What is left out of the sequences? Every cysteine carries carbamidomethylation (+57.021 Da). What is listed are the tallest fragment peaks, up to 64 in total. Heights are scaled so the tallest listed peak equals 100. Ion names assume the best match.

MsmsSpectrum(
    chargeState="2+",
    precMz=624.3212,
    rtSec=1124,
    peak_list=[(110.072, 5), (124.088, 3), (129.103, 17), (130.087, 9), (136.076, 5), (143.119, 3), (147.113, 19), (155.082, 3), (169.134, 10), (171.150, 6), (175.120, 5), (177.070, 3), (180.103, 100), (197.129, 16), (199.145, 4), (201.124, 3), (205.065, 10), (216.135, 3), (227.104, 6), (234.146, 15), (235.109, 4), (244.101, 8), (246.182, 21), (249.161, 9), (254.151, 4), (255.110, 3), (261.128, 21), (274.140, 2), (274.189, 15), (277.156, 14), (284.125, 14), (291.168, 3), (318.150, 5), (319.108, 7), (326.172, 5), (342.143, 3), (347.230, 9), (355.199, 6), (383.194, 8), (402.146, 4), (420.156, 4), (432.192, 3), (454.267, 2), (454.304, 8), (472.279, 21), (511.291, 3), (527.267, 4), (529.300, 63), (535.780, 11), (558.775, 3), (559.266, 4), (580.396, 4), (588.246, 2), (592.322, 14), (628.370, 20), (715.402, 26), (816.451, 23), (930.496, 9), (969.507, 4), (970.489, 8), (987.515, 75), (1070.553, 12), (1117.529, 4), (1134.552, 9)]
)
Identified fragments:
y1 147.11
y2 246.18
y4 472.28
y5 529.30
y6 628.37
y7 715.40
y8 816.45
y9 930.50
y10 987.52
y11 1134.55
b2 261.13
b3 318.15
b4 432.19
y1-18 129.10
y1-17 130.09
y4-18 454.27
y5-18 511.29
y10-18 969.51
y10-17 970.49
y11-64 1070.55
y11-17 1117.53
y11-18^2 558.78
y11-17^2 559.27
b2-64 197.13
b3-64 254.15
parent-64^2 592.32
GP internal 155.08
M[Oxidation]G-28 internal 177.07
M[Oxidation]G internal 205.07
PE internal 227.10
GPE internal 284.13
M[Oxidation]GN internal 319.11
PEV internal 326.17
VGPE internal 383.19
M[Oxidation]GNT internal 420.16
Likeliest peptide: IM[Oxidation]GNTSVGPEVK
Estimated probability: 99%
Mods: oxidation on M2
Calculated mass: 1246.6227 Da
Precursor error: +4.1 ppm
Intensity explained: 64%
Bonds covered: 10 of 11
From protein: Aldehyde oxidase (AOX1, Q06278)
Residues: 265-276
Order not shown by the fragments: P9-E10

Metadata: The sample under study is from Homo sapiens. Conditions of this sample: clinical group: histologically normal; time: adult; material: liver; extract: basic reversed-phase peptide fractionation; method: basic reversed-phase fractionation, LTQ Orbitrap Velos; fraction: 06. Fragmentation type: HCD.